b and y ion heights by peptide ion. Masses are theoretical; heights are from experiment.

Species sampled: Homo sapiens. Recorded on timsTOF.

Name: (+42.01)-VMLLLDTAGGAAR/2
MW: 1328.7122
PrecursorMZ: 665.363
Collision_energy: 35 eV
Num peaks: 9
386.211 32 b3
499.295 33 b4
603.321 10 y7
612.379 19 b5
718.348 50 y8
727.406 26 b6
831.432 100 y9
944.516 29 y10
1013.534 25 b10

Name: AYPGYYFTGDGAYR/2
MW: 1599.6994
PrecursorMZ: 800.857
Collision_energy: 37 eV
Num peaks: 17
235.108 30 b2
389.182 50 b4
466.241 37 y4
552.245 52 b5
581.268 45 y5
638.289 43 y6
715.309 30 b6
739.337 100 y7
862.377 44 b7
886.405 35 y8
963.425 14 b8
1049.469 41 y9
1192.495 23 b11
1212.532 55 y10
1263.532 39 b12
1269.553 21 y11
1366.606 39 y12

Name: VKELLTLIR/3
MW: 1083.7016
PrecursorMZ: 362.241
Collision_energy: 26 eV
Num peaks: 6
288.203 65 y2
357.213 100 b3
401.287 62 y3
470.297 66 b4
502.335 56 y4
615.419 35 y5

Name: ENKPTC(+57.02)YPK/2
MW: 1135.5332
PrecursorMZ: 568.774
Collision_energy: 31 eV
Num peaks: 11
244.093 81 b2
244.166 62 y2
407.229 63 y3
567.260 81 y4
570.288 100 b5
668.307 32 y5
765.360 46 y6
893.382 59 b7
893.455 67 y7
990.435 29 b8
1007.498 34 y8

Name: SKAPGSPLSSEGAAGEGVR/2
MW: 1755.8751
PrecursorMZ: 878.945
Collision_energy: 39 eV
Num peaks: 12
528.278 100 b6
588.310 43 y6
659.347 51 y7
716.369 60 y8
738.414 63 b8
825.446 100 b9
912.479 78 b10
932.443 58 y10
1229.612 74 y13
1316.644 64 y14
1373.666 56 y15
1470.718 31 y16

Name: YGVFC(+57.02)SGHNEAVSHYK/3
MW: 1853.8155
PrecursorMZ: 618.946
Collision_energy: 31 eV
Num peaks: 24
221.092 35 b2
310.176 44 y2
320.160 50 b3
447.235 43 y3
467.229 19 b4
474.233 72 y8 2+
534.267 38 y4
542.762 100 y9 2+
571.273 31 y10 2+
614.789 48 y11 2+
633.336 66 y5
694.804 40 y12 2+
768.338 77 y13 2+
771.313 22 b7
773.331 36 b14 2+
817.873 68 y14 2+
833.415 48 y7
846.383 37 y15 2+
854.862 43 b15 2+
908.372 19 b8
947.458 40 y8
1084.517 36 y9
1141.538 31 y10
1228.571 13 y11

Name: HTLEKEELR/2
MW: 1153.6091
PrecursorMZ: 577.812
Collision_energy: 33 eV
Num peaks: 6
239.114 39 b2
352.198 47 b3
803.426 75 y6
916.510 100 y7
980.505 15 b8
1017.557 43 y8

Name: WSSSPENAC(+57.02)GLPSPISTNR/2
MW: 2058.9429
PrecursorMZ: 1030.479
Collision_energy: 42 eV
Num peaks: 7
477.242 52 y4
687.378 46 y6
774.410 80 y7
871.463 59 y8
984.547 70 y9
1189.494 100 b11
1612.775 69 y15

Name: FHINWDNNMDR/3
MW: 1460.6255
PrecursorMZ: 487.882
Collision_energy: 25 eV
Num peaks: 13
290.146 82 y2
325.140 85 y5 2+
398.219 48 b3
421.186 76 y3
464.209 21 b7 2+
512.262 29 b4
521.230 100 b8 2+
535.229 49 y4
649.272 19 y5
698.341 56 b5
764.299 41 y6
813.368 34 b6
1041.454 39 b8